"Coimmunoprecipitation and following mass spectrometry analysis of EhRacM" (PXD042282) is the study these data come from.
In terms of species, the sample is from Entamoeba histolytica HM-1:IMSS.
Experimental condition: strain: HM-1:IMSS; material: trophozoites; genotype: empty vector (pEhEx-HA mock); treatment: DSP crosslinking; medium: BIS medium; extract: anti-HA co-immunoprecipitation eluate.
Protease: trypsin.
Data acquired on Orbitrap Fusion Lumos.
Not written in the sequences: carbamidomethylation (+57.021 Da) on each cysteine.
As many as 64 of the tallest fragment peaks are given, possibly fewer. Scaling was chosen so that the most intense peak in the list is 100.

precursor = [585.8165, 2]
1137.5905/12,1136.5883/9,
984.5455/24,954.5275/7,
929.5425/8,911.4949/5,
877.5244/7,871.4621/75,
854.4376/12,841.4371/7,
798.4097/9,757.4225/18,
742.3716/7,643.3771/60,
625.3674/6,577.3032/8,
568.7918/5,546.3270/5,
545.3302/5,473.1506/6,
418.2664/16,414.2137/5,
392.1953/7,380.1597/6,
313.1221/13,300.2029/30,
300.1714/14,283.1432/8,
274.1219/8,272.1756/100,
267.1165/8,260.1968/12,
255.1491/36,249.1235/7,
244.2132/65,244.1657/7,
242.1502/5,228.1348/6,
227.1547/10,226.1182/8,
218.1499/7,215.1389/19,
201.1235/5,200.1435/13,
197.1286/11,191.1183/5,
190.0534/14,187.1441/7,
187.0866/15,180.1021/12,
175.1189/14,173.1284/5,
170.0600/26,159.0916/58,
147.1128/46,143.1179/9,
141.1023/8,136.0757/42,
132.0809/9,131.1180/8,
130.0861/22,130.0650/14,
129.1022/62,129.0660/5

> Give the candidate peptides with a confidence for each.
WINNPQGTLK
Reliability: near certain, 99%

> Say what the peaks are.
y1-H2O 129.10; y1-NH3 130.09; y1 147.11; imm(W) 159.09; internal-TL-CO 187.14; internal-TL-H2O 197.13; internal-TL 215.14; internal-PQ 226.12; internal-IN 228.13; y2 260.20; a2 272.18; b2 300.17; b3 414.21; y4 418.27; y5 546.33; parent-NH3^2 577.30; y6-H2O 625.37; y6 643.38; y7 757.42; y8-NH3 854.44; y8 871.46; y9 984.55

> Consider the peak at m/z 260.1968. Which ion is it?
The peak at m/z 260.1968 comes from y2, that is, the last 2 residues (LK), charge 1+.

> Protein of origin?
ATP-binding cassette, putative (EHI_095820, C4M3D9), residues 142 to 151.